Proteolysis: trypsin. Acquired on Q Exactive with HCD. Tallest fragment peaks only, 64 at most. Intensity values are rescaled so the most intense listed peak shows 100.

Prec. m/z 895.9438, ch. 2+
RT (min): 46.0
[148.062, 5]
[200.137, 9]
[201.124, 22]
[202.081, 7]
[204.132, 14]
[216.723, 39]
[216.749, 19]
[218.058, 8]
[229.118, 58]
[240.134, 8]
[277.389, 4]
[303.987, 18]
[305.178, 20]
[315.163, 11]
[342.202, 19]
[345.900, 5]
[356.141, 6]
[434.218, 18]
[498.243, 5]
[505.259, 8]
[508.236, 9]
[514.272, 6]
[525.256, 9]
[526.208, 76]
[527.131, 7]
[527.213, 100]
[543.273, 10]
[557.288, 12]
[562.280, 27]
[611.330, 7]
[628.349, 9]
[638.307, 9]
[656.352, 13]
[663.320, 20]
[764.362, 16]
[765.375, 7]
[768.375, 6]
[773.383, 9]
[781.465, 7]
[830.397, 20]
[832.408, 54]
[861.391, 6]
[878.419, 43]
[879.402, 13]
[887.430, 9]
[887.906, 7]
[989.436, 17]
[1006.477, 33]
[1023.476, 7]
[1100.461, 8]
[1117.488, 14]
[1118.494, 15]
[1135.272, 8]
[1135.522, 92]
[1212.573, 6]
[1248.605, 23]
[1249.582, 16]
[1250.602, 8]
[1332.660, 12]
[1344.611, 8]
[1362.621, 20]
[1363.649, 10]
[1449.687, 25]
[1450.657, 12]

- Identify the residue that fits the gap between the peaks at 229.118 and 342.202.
  A gap of 113.084 fits leucine or isoleucine (L/I), residue mass 113.084.

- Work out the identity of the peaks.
  204.13 y(2) | 305.18 y(3) | 434.22 y(4) | 505.26 y(5) | 562.28 y(6) | 663.32 y(7) | 878.42 y(9) | 1006.48 y(10) | 1135.52 y(11) | 1248.61 y(12) | 1449.69 y(14) | 229.12 b(2) | 342.20 b(3) | 543.27 b(5) | 656.35 b(6) | 861.39 y(9)-NH3 | 989.44 y(10)-NH3 | 1118.49 y(11)-NH3 | 773.38 y(15)-NH3++ | 525.26 b(5)-H2O | 768.38 b(7)-NH3 | 1212.57 b(11)-NH3 | 201.12 a(2) | 887.43 parent-NH3++ | 202.08 int(SN) | 315.16 int(LSN)

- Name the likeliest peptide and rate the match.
  VELSNIEQNTTGAETGK (secure)

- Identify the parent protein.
  Zinc finger protein 280C (ZNF280C, F1N3D2), residues 255 to 271.

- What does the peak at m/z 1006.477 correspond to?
  The signal at m/z 1006.477 is annotated y(10): the last 10 residues (QNTTGAETGK), charge 1+.